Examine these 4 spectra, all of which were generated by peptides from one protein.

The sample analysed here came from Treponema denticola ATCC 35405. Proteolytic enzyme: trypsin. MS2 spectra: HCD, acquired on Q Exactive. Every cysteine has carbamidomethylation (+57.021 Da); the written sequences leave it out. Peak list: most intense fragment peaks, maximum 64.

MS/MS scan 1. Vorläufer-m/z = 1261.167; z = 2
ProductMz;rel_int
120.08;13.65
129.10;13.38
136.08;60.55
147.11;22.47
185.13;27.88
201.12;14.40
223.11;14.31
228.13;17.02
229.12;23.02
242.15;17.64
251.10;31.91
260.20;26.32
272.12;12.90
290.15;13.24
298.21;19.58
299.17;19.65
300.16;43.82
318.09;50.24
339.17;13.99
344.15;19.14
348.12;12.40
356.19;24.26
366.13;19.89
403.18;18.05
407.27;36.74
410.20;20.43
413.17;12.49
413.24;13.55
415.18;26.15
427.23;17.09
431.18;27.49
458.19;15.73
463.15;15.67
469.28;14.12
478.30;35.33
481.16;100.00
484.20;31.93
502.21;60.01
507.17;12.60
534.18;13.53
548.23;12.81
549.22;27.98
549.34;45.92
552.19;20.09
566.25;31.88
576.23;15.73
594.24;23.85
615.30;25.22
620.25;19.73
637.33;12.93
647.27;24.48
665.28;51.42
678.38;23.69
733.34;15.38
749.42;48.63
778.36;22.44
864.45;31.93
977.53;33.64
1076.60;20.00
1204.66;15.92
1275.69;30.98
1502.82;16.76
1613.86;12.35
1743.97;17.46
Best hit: YSDDIAILQNLAQVLDAEAAFLK (confidence 0.99)
Peak assignments: 120.08 immonium F, 129.10 y1-H2O, 136.08 immonium Y, 147.11 y1, 185.13 IA internal, 201.12 DI-CO internal, 223.11 a2, 228.13 NL internal, 229.12 DI internal, 242.15 LQ internal, 251.10 b2, 260.20 y2, 272.12 AEA internal, 290.15 AAF internal, 298.21 IAI internal, 299.17 NLA internal, 300.16 DIA internal, 318.09 SDD internal, 344.15 DDI internal, 348.12 b3-H2O, 356.19 LQN internal, 366.13 b3, 407.27 y3, 413.24 DIAI internal, 415.18 DDIA internal, 427.23 QNLA internal, 431.18 SDDI internal, 463.15 b4-H2O, 469.28 ILQN internal, 478.30 y4, 481.16 b4, 549.34 y5, 566.25 a5, 576.23 b5-H2O, 594.24 b5, 647.27 b6-H2O, 665.28 b6, 678.38 y6, 749.42 y7, 778.36 b7, 864.45 y8, 977.53 y9, 1076.60 y10, 1204.66 y11, 1275.69 y12, 1502.82 y14, 1613.86 y15-NH3, 1743.97 y16

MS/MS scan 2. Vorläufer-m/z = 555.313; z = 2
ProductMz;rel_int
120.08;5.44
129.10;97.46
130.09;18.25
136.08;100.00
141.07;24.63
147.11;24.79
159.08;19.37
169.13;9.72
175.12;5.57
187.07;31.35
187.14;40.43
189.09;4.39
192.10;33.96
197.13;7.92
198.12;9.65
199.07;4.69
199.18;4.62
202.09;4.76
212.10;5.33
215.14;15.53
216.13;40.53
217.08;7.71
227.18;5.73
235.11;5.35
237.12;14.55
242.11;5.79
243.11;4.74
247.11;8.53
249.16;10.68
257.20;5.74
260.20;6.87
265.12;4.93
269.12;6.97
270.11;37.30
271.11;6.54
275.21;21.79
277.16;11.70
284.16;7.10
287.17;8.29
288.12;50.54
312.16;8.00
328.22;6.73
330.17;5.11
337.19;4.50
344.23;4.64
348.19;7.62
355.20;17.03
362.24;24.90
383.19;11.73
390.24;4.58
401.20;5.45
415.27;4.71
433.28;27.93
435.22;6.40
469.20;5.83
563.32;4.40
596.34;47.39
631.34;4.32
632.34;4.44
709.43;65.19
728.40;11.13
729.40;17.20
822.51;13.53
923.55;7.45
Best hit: ADTILYASKK (confidence 0.99)
Peak assignments: 129.10 y1-H2O, 130.09 y1-NH3, 136.08 immonium Y, 147.11 y1, 159.08 a2, 187.07 b2, 187.14 TI-CO internal, 189.09 DT-CO internal, 197.13 TI-H2O internal, 198.12 SK-H2O internal, 199.07 DT-H2O internal, 199.18 IL-CO internal, 215.14 TI internal, 216.13 SK internal, 217.08 DT internal, 227.18 IL internal, 235.11 YA internal, 249.16 LY-CO internal, 257.20 y2-H2O, 270.11 b3-H2O, 275.21 y2, 277.16 LY internal, 287.17 ASK internal, 288.12 b3, 312.16 DTI-H2O internal, 328.22 TIL internal, 330.17 DTI internal, 344.23 y3-H2O, 348.19 LYA internal, 362.24 y3, 383.19 b4-H2O, 390.24 ILY internal, 401.20 b4, 415.27 y4-H2O, 433.28 y4, 435.22 LYAS internal, 596.34 y5, 709.43 y6, 822.51 y7, 923.55 y8

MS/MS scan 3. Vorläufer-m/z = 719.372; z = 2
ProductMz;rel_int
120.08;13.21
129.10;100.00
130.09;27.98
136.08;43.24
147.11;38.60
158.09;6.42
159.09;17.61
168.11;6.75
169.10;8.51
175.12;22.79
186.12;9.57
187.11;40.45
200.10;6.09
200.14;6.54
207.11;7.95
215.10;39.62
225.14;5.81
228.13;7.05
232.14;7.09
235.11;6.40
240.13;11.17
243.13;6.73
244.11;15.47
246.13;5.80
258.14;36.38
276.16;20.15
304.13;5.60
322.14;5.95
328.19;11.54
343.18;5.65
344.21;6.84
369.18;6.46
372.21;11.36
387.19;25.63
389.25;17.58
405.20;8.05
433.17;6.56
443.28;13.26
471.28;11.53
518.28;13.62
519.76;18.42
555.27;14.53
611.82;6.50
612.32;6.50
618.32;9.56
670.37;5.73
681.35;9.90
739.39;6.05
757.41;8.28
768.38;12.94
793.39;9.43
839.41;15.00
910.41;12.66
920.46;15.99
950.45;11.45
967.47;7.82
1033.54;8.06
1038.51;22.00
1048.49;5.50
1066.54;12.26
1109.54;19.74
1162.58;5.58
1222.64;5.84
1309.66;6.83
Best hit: KGWVQASYLEEK (confidence 0.99)
Peak assignments: 129.10 y1-H2O, 130.09 y1-NH3, 136.08 immonium Y, 147.11 y1, 159.09 immonium W, 168.11 b2-H2O, 169.10 b2-NH3, 186.12 b2, 200.10 QA internal, 200.14 VQ-CO internal, 228.13 VQ internal, 243.13 LE internal, 244.11 GW internal, 258.14 y2-H2O, 276.16 y2, 304.13 ASY-H2O internal, 322.14 ASY internal, 343.18 GWV internal, 344.21 a3, 372.21 b3, 387.19 y3-H2O, 405.20 y3, 443.28 a4, 471.28 b4, 518.28 y4, 670.37 b6, 681.35 y5, 739.39 b7-H2O, 757.41 b7, 768.38 y6, 839.41 y7, 920.46 b8, 950.45 y8-NH3, 967.47 y8, 1033.54 b9, 1066.54 y9, 1162.58 b10, 1309.66 y11

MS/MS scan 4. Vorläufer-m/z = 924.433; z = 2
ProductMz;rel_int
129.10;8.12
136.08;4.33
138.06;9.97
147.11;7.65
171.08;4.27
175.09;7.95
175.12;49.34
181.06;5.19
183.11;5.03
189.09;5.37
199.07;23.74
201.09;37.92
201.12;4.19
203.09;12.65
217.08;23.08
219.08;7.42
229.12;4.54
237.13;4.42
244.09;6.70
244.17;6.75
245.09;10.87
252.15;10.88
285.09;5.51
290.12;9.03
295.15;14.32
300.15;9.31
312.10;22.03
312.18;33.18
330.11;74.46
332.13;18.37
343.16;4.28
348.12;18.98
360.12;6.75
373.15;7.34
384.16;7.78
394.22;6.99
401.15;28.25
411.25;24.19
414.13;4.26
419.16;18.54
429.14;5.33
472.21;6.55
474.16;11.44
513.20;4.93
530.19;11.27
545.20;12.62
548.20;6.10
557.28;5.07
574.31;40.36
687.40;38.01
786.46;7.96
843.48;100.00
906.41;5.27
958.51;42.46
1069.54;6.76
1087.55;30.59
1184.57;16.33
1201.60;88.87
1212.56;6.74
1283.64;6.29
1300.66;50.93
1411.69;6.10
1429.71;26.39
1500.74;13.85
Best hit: ESMAEVNEDGVIYVHR (confidence 0.99)
Peak assignments: 136.08 immonium Y, 175.09 MA-CO internal, 175.12 y1, 189.09 a2, 199.07 b2-H2O, 201.09 AE internal, 201.12 EV-CO internal, 203.09 MA internal, 217.08 b2, 219.08 SM internal, 229.12 EV internal, 237.13 VH internal, 244.09 NE internal, 290.12 SMA internal, 295.15 y2-NH3, 300.15 AEV internal, 312.18 y2, 330.11 b3-H2O, 332.13 MAE internal, 343.16 EVN internal, 348.12 b3, 394.22 y3-NH3, 401.15 b4-H2O, 411.25 y3, 419.16 b4, 472.21 EVNE internal, 530.19 b5-H2O, 548.20 b5, 557.28 y4-NH3, 574.31 y4, 687.40 y5, 786.46 y6, 843.48 y7, 958.51 y8, 1069.54 y9-H2O, 1087.55 y9, 1184.57 y10-NH3, 1201.60 y10, 1283.64 y11-NH3, 1300.66 y11, 1411.69 y12-H2O, 1429.71 y12, 1500.74 y13

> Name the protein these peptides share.
Lipoprotein (TDE_2390, Q73JM7).

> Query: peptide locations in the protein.
ESMAEVNEDGVIYVHR (50-65), YSDDIAILQNLAQVLDAEAAFLK (240-262), ADTILYASKK (299-308), KGWVQASYLEEK (336-347).

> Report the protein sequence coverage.
18% of the sequence (61 out of 347 residues).